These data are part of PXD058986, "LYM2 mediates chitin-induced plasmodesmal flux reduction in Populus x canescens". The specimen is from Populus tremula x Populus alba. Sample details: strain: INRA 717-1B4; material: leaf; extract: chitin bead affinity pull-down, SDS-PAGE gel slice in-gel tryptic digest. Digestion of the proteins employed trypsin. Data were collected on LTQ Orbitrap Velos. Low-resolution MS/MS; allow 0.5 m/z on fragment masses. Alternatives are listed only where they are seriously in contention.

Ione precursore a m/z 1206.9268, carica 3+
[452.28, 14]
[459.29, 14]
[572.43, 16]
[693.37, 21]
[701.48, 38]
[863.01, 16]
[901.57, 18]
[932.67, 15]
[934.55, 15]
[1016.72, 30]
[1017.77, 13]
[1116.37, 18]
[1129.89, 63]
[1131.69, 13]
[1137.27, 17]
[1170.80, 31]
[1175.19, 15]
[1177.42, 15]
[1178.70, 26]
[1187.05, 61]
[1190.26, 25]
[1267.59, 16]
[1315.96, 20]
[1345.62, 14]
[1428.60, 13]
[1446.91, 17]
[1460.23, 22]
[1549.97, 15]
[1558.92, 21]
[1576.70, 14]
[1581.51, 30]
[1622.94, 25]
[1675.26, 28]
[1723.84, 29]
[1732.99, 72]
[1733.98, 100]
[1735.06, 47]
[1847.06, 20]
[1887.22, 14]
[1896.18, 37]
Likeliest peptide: QSQAAPFTVAEQIM[+15.9949]TIYTGTN[+0.9840]GYLDSLEIGQVR 80% or anything else 20%
Measured neutral mass: 3617.759 Da
Ions assigned: 459.29 is y4; 572.43 is y5 +I; 701.48 is y6 +E; 901.57 is y8 +SL; 1016.72 is y9 +D; 1129.89 is y10 +L; 1622.94 is y15; 1723.84 is y16 +T; 1887.22 is y17 +Y; 1345.62 is y24++; 1732.99 is b16; 1896.18 is b17 +Y; 1446.91 is y13-H2O; 1017.77 is y9 isotope